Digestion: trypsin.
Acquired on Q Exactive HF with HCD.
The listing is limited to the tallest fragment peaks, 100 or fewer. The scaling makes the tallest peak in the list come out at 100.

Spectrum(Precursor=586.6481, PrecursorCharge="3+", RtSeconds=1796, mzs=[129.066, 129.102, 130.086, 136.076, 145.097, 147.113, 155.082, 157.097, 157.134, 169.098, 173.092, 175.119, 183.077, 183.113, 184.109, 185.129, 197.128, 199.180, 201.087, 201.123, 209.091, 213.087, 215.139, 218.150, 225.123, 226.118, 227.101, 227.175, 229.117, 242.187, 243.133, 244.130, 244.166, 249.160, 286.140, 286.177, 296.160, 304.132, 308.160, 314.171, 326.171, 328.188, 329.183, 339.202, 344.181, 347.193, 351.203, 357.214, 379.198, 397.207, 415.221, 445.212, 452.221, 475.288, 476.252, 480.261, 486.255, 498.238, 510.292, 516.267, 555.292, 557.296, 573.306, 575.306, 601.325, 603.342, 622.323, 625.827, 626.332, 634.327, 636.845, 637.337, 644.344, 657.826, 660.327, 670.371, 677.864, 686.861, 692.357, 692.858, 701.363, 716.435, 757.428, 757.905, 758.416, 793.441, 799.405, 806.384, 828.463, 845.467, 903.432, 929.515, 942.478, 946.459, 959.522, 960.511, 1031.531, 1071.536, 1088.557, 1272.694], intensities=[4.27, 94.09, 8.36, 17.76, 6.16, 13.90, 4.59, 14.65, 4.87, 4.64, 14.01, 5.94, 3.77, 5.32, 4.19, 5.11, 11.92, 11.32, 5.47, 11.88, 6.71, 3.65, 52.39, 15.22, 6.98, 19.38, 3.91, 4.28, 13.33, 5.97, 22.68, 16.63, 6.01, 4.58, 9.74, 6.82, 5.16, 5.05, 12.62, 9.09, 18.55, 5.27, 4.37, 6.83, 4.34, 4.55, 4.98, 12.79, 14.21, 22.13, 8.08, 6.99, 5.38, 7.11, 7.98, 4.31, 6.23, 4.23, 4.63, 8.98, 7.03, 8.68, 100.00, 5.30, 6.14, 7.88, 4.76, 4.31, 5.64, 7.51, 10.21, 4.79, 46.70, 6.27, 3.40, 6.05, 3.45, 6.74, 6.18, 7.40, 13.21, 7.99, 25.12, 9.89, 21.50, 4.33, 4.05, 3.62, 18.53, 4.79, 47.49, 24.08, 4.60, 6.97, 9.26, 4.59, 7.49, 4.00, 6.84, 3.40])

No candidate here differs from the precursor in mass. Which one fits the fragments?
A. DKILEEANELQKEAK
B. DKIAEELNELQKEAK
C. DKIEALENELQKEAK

Answer C: DKIEALENELQKEAK.

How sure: almost certain, 99%
Labelled peaks: [(147.113, "y1"), (218.150, "y2"), (347.193, "y3"), (475.288, "y4"), (603.342, "y5"), (716.435, "y6"), (845.467, "y7"), (959.522, "y8"), (480.261, "y8²⁺"), (1088.557, "y9"), (601.325, "y10²⁺"), (1272.694, "y11"), (636.845, "y11²⁺"), (701.363, "y12²⁺"), (757.905, "y13²⁺"), (244.130, "b2"), (357.214, "b3"), (486.255, "b4"), (557.296, "b5"), (670.371, "b6"), (799.405, "b7"), (129.102, "y1-H2O"), (130.086, "y1-NH3"), (201.123, "y2-NH3"), (329.183, "y3-H2O"), (942.478, "y8-NH3"), (1071.536, "y9-NH3"), (692.357, "y12-H2O²⁺"), (692.858, "y12-NH3²⁺"), (226.118, "b2-H2O"), (227.101, "b2-NH3"), (339.202, "b3-H2O"), (296.160, "internal IEA-H2O"), (314.171, "internal IEA")]
Probable second peptide in the scan: EITALAPPTMK/2 at m/z 586.32, with b2 243.133, b3 344.181, y3 379.198, b4 415.221, y4 476.252, y5 573.306, y6 644.344, y7 757.428, b8 793.441, y8 828.463, y9 929.515